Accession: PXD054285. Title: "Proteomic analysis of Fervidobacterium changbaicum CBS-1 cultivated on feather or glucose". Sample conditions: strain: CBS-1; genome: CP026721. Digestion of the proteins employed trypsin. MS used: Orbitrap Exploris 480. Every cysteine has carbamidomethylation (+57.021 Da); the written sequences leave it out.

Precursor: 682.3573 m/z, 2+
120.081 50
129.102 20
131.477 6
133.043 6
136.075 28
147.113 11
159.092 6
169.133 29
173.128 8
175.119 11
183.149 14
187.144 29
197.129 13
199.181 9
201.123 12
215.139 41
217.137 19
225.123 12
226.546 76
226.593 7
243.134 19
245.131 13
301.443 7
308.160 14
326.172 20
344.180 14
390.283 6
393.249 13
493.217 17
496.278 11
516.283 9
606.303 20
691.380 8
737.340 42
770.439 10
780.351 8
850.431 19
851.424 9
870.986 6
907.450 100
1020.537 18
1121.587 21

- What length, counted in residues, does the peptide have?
  Its length is 12 residues.

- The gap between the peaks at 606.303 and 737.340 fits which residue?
  Spacing 131.037 -> methionine (M), residue mass 131.040.

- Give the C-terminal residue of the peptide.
  R = arginine.

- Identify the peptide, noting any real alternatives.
  ELTIGLMIACSR, 99%

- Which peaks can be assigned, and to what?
  133.04	immonium C(cam)
175.12	y1
215.14	a2
217.14	int. LM-CO
225.12	b2-H2O
243.13	b2
245.13	int. LM
326.17	b3-H2O
344.18	b3
493.22	y4
496.28	b5-H2O
606.30	y5
737.34	y6
850.43	y7
907.45	y8
1020.54	y9
1121.59	y10

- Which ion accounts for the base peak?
  The peak at m/z 907.450 is assigned to y8, which represents the last 8 residues (GLMIACSR), charge 1+.